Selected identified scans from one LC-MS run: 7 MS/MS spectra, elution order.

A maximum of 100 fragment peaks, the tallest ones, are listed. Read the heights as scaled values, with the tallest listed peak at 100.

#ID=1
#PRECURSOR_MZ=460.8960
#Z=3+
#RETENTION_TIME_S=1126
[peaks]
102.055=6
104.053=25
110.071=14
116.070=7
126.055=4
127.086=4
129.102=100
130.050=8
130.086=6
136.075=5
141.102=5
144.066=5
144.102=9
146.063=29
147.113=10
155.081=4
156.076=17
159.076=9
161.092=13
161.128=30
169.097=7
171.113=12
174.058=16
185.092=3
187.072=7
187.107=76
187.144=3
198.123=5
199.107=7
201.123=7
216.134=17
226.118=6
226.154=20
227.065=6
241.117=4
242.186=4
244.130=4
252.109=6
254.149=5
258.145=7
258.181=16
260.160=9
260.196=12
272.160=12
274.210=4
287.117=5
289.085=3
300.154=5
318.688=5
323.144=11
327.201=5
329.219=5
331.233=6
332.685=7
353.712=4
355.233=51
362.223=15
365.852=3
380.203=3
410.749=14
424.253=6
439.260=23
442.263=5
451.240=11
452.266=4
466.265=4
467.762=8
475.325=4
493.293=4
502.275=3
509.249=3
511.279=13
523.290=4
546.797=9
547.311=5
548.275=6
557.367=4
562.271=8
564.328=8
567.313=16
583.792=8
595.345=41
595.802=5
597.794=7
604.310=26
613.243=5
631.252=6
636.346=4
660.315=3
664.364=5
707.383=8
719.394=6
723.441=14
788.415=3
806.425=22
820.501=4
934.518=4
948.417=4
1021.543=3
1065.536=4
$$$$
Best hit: (+42.01)-MDASKSDESKLK, 0.99
Monoisotopic mass: 1379.6602 Da
Mass error: +4.3 ppm
Identified fragments:
| m/z | ion |
|---|---|
| 102.055 | Imm-E |
| 104.053 | Imm-M |
| 129.102 | y1-H2O |
| 130.086 | y1-NH3 |
| 146.063 | a1 |
| 147.113 | y1 |
| 174.058 | b1 |
| 242.186 | y2-H2O |
| 260.196 | y2 |
| 289.085 | b2 |
| 467.762 | y8²⁺ |
| 475.325 | y4 |
| 502.275 | y9-H2O²⁺ |
| 511.279 | y9²⁺ |
| 546.797 | y10²⁺ |
| 595.802 | y11-NH3²⁺ |
| 604.310 | y11²⁺ |
| 719.394 | y6 |
| 788.415 | y7-H2O |
| 806.425 | y7 |
| 934.518 | y8 |
| 1021.543 | y9 |

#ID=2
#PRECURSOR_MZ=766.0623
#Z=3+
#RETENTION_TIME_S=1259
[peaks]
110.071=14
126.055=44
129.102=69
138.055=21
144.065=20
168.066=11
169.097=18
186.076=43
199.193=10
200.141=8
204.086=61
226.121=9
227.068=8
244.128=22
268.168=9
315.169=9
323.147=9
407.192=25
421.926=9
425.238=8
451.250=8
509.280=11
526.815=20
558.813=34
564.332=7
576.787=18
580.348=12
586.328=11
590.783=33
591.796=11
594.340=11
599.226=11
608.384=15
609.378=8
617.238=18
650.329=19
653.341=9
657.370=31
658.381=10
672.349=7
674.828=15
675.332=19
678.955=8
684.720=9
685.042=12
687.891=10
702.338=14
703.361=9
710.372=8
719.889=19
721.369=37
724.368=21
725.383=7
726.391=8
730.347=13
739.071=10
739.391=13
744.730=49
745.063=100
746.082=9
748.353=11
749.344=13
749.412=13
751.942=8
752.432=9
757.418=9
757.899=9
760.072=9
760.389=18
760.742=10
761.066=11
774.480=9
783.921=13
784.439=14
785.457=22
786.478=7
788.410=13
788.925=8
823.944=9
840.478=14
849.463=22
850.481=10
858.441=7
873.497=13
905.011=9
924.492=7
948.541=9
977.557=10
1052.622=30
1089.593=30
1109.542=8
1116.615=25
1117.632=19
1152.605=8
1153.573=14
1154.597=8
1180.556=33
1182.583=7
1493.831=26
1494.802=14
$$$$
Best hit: (+42.01)-SDDKELKGGHAPAVKAGGM(+15.99)RIT, 0.90
Monoisotopic mass: 2295.1641 Da
Mass error: +0.4 ppm
Identified fragments:
| m/z | ion |
|---|---|
| 110.071 | Imm-H |
| 227.068 | b2-H2O |
| 268.168 | int(PAV) |
| 323.147 | int(GGHA) |
| 425.238 | y8²⁺ |
| 526.815 | y11-CH4SO²⁺ |
| 558.813 | y11²⁺ |
| 590.783 | b11²⁺ |
| 594.340 | y12²⁺ |
| 599.226 | b5-H2O |
| 617.238 | b5 |
| 650.329 | y6 |
| 657.370 | y7-CH4SO |
| 674.828 | b13²⁺ |
| 675.332 | b13²⁺ M+1 |
| 687.891 | y15-CH4SO²⁺ |
| 703.361 | y7-H2O |
| 719.889 | y15²⁺ |
| 721.369 | y7 |
| 724.368 | b14²⁺ |
| 744.730 | precursor-CH4SO³⁺ |
| 745.063 | precursor-CH4SO³⁺ M+1 |
| 760.072 | precursor-H2O³⁺ |
| 760.389 | precursor-NH3³⁺ |
| 783.921 | y16²⁺ |
| 788.410 | b15²⁺ |
| 823.944 | b16²⁺ |
| 840.478 | y17²⁺ |
| 849.463 | y8 |
| 905.011 | y18²⁺ |
| 948.541 | y9 |
| 1052.622 | y11-CH4SO |
| 1109.542 | b10 |
| 1116.615 | y11 |
| 1180.556 | b11 |

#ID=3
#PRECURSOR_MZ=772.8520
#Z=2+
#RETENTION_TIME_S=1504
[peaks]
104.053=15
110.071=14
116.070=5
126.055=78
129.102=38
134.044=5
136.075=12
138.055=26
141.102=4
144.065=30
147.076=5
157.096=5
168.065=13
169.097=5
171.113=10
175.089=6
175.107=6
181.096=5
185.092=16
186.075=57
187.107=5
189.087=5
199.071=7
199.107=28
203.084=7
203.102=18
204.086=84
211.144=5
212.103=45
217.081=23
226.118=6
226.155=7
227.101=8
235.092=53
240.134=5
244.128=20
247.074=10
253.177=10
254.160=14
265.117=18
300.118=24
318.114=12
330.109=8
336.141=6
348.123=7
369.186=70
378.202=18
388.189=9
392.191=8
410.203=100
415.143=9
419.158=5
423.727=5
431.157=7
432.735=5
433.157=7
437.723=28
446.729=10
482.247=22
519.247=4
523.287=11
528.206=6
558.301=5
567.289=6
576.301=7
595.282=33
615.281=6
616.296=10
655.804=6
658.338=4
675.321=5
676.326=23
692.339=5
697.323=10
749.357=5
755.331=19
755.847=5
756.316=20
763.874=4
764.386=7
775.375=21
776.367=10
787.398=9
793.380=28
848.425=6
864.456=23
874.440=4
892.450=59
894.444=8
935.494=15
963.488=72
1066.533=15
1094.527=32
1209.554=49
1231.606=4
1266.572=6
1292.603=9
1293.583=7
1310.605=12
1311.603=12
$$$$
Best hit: RPDPEPTVAMDTTD, 0.99
Monoisotopic mass: 1543.6824 Da
Mass error: +4.5 ppm
Identified fragments:
| m/z | ion |
|---|---|
| 104.053 | Imm-M |
| 134.044 | y1 |
| 217.081 | y2-H2O |
| 235.092 | y2 |
| 254.160 | b2 |
| 318.114 | int(AMD) |
| 330.109 | int(MDT-H2O) |
| 336.141 | y3 |
| 348.123 | int(MDT) |
| 369.186 | b3 |
| 388.189 | b7-H2O²⁺ |
| 419.158 | int(AMDT) |
| 433.157 | y4-H2O |
| 437.723 | b8-H2O²⁺ |
| 446.729 | b8²⁺ |
| 482.247 | b9²⁺ |
| 567.289 | a5 |
| 595.282 | b5 |
| 615.281 | int(PTVAMD) |
| 655.804 | b12²⁺ |
| 692.339 | b6 |
| 697.323 | b13-H2O²⁺ |
| 775.375 | b7-H2O |
| 793.380 | b7 |
| 864.456 | a8 |
| 874.440 | b8-H2O |
| 892.450 | b8 |
| 935.494 | a9 |
| 963.488 | b9 |
| 1066.533 | a10 |
| 1094.527 | b10 |
| 1209.554 | b11 |
| 1293.583 | b12-NH3 |
| 1310.605 | b12 |
| 1311.603 | b12 M+1 |

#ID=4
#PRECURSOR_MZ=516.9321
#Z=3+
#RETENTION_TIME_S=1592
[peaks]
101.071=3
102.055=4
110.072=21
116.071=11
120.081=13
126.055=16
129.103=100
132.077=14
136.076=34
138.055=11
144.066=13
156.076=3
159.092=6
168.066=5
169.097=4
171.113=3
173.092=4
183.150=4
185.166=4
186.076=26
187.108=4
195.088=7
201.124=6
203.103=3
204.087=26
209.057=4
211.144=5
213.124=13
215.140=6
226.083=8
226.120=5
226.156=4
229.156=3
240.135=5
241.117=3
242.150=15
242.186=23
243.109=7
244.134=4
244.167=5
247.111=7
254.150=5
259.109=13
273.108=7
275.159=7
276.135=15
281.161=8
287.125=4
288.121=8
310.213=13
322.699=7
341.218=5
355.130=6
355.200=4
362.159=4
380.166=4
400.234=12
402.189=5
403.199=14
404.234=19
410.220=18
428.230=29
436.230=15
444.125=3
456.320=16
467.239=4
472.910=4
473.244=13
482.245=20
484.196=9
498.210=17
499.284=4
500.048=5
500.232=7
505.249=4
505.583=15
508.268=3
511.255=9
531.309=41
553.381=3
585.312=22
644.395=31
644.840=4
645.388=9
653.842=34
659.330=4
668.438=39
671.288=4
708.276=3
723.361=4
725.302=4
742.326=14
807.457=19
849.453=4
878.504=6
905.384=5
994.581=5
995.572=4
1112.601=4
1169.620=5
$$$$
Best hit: NQHGSFAYLKRPM, 0.99
Monoisotopic mass: 1547.7667 Da
Mass error: +5.0 ppm
Identified fragments:
| m/z | ion |
|---|---|
| 101.071 | Imm-Q |
| 110.072 | Imm-H |
| 120.081 | Imm-F |
| 136.076 | Imm-Y |
| 226.083 | b2-NH3 |
| 243.109 | b2 |
| 247.111 | y2 |
| 322.699 | y5²⁺ |
| 362.159 | b3-H2O |
| 380.166 | b3 |
| 404.234 | y6²⁺ |
| 436.230 | y11³⁺ |
| 511.255 | precursor-NH3³⁺ |
| 531.309 | y4 |
| 585.312 | y10²⁺ |
| 644.395 | y5 |
| 644.840 | y11-H2O²⁺ |
| 653.842 | y11²⁺ |
| 671.288 | b6 |
| 725.302 | b7-NH3 |
| 742.326 | b7 |
| 807.457 | y6 |
| 878.504 | y7 |
| 905.384 | b8 |
| 1112.601 | y9 |
| 1169.620 | y10 |

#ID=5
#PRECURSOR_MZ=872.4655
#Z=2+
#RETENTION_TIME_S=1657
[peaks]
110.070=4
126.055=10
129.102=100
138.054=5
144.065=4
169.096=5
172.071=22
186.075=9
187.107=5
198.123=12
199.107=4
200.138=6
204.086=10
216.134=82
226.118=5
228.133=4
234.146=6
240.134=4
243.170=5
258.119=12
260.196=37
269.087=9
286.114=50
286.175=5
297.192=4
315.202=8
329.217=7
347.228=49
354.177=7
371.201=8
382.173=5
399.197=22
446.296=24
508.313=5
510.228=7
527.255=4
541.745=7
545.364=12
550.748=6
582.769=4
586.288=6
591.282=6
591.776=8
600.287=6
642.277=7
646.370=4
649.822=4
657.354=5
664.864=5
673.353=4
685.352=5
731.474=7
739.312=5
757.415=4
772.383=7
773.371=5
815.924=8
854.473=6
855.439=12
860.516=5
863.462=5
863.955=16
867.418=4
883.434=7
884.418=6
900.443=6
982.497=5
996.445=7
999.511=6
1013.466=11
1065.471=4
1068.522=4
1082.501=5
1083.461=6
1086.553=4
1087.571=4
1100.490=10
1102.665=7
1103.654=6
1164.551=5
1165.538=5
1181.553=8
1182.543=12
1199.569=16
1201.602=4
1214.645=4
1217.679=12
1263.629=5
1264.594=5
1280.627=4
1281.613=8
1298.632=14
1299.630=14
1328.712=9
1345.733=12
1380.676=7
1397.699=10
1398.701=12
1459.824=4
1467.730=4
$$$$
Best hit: NGNIQDNKESVVVSKI, 0.99
Monoisotopic mass: 1742.9163 Da
Mass error: +0.1 ppm
Identified fragments:
| m/z | ion |
|---|---|
| 169.096 | int(SV-H2O) |
| 172.071 | b2 |
| 187.107 | int(SV) |
| 198.123 | int(SK-H2O) |
| 200.138 | int(NI-CO) |
| 216.134 | int(SK) |
| 228.133 | int(NI) |
| 243.170 | y2-NH3 |
| 258.119 | a3 |
| 260.196 | y2 |
| 269.087 | b3-NH3 |
| 286.114 | b3 |
| 286.175 | int(SVV) |
| 297.192 | int(VSK-H2O) |
| 315.202 | int(VSK) |
| 329.217 | y3-H2O |
| 347.228 | y3 |
| 371.201 | a4 |
| 382.173 | b4-NH3 |
| 399.197 | b4 |
| 446.296 | y4 |
| 510.228 | b5-NH3 |
| 527.255 | b5 |
| 541.745 | b10-H2O²⁺ |
| 545.364 | y5 |
| 550.748 | b10²⁺ |
| 591.282 | b11-H2O²⁺ |
| 591.776 | b11-NH3²⁺ |
| 600.287 | b11²⁺ |
| 642.277 | b6 |
| 649.822 | b12²⁺ |
| 664.864 | y12-NH3²⁺ |
| 731.474 | y7 |
| 739.312 | b7-NH3 |
| 860.516 | y8 |
| 863.462 | precursor-H2O²⁺ |
| 863.955 | precursor-NH3²⁺ |
| 884.418 | b8 |
| 996.445 | b9-NH3 |
| 1013.466 | b9 |
| 1082.501 | b10-H2O |
| 1083.461 | b10-NH3 |
| 1100.490 | b10 |
| 1181.553 | b11-H2O |
| 1182.543 | b11-NH3 |
| 1199.569 | b11 |
| 1217.679 | y11 |
| 1280.627 | b12-H2O |
| 1281.613 | b12-NH3 |
| 1298.632 | b12 |
| 1299.630 | b12 M+1 |
| 1328.712 | y12-NH3 |
| 1345.733 | y12 |
| 1380.676 | b13-NH3 |
| 1397.699 | b13 |
| 1398.701 | b13 M+1 |
| 1467.730 | b14-NH3 |

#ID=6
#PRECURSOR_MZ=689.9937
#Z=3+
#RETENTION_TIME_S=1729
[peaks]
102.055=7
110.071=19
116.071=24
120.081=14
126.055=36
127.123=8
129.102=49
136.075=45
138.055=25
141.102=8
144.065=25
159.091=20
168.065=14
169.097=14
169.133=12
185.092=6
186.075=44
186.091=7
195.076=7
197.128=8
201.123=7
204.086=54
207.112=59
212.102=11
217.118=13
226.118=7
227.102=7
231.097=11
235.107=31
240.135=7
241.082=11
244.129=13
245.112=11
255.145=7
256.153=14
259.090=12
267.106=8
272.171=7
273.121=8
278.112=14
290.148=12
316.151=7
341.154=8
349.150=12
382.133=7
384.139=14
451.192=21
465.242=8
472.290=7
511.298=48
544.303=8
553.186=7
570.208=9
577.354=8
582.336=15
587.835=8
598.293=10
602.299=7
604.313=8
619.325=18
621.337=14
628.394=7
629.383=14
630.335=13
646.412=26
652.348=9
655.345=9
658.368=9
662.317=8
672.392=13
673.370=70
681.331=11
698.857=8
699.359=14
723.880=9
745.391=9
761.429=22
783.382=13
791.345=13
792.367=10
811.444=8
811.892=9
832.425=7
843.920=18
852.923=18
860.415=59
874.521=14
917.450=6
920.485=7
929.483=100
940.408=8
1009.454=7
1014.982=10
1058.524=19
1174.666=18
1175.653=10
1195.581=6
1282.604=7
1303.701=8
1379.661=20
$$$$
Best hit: AYNPGWPSHEPSYAPAAPR, 0.99
Monoisotopic mass: 2066.9599 Da
Mass error: -0.3 ppm
Identified fragments:
| m/z | ion |
|---|---|
| 102.055 | Imm-E |
| 110.071 | Imm-H |
| 136.075 | Imm-Y |
| 159.091 | Imm-W |
| 207.112 | a2 |
| 235.107 | b2 |
| 240.135 | int(APA) |
| 255.145 | y2-NH3 |
| 256.153 | y5²⁺ |
| 272.171 | y2 |
| 349.150 | b3 |
| 451.192 | int(PSHE) |
| 465.242 | y9²⁺ |
| 511.298 | y5 |
| 582.336 | y6 |
| 598.293 | y11²⁺ |
| 681.331 | y13-H2O²⁺ |
| 745.391 | y7 |
| 783.382 | y14²⁺ |
| 811.892 | y15²⁺ |
| 832.425 | y8 |
| 860.415 | y16²⁺ |
| 917.450 | y17²⁺ |
| 929.483 | y9 |
| 1058.524 | y10 |
| 1195.581 | y11 |
| 1282.604 | y12 |
| 1379.661 | y13 |

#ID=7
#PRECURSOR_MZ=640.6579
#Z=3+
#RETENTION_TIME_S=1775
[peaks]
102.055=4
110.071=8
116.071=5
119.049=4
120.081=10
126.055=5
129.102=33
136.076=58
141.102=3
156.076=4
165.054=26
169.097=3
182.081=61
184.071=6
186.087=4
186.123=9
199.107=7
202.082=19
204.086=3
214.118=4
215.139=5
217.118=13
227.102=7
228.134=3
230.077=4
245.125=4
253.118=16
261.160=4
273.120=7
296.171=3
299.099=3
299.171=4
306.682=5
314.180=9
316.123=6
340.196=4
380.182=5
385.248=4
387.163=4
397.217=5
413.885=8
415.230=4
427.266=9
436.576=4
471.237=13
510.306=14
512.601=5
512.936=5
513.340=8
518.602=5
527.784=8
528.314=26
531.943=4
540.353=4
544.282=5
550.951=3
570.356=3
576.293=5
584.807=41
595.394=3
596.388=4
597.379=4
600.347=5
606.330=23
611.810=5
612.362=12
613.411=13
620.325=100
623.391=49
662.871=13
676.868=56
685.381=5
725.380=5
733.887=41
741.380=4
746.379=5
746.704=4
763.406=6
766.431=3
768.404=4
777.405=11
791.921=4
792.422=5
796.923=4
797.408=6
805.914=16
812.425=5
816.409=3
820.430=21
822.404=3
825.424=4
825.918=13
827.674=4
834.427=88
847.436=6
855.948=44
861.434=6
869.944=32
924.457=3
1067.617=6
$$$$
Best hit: RARLDEAEINAINSGGAY, 0.99
Monoisotopic mass: 1918.9497 Da
Mass error: +1.1 ppm
Identified fragments:
| m/z | ion |
|---|---|
| 102.055 | Imm-E |
| 136.076 | Imm-Y |
| 182.081 | y1 |
| 184.071 | int(NS-H2O) |
| 186.087 | int(NA) |
| 202.082 | int(NS) |
| 228.134 | int(IN) |
| 253.118 | y2 |
| 273.120 | int(SGGA) |
| 299.171 | int(INA) |
| 306.682 | b5²⁺ |
| 316.123 | int(NSGG) |
| 527.784 | b9²⁺ |
| 576.293 | b10-NH3²⁺ |
| 584.807 | b10²⁺ |
| 611.810 | b11-NH3²⁺ |
| 612.362 | b5 |
| 620.325 | b11²⁺ |
| 676.868 | b12²⁺ |
| 725.380 | b13-NH3²⁺ |
| 733.887 | b13²⁺ |
| 768.404 | b14-H2O²⁺ |
| 777.405 | b14²⁺ |
| 797.408 | b15-NH3²⁺ |
| 805.914 | b15²⁺ |
| 825.424 | b16-H2O²⁺ |
| 825.918 | b16-NH3²⁺ |
| 834.427 | b16²⁺ |
| 861.434 | b17-NH3²⁺ |
| 869.944 | b17²⁺ |
| 924.457 | b8-NH3 |

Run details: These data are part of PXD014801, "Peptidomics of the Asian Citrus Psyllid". Sample: Diaphorina citri. The study develops methods to extract endogenous peptides from the Asian citrus psyllid, the insect vector of the bacteria causing Huanglongbing, and describes its native peptidome with a focus on candidate neuropeptides. Phenol, chloroform/methanol and TCA/acetone extraction methods were compared. Peptides extracted with phenol, chloroform/methanol or TCA/acetone methods, separated by centrifugal ultrafiltration, desalted, and analysed by high-resolution LC-MS/MS on an Orbitrap Fusion Lumos. Enzyme: none (no digestion step). The mass spectrometer was Orbitrap Fusion Lumos.